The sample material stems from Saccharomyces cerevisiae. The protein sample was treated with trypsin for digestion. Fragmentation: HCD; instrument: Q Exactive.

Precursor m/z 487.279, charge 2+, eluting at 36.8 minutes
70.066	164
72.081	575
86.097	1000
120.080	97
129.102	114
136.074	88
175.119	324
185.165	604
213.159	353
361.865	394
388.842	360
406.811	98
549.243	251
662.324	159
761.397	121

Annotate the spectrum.
175.12 y1 +R, 549.24 y4 +QMD, 662.32 y5 +I, 761.40 y6 +V, 213.16 b2 +VL, 185.17 a2, 72.08 imm(V), 86.10 imm(L/I)

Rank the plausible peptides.
- VLVIQMDR (almost certain, 99%)

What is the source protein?
Transposon Ty1-DR6 Gag-Pol polyprotein (TY1B-DR6, P0C2I3), residues 730 to 737; number of other genes with the same peptide: 43.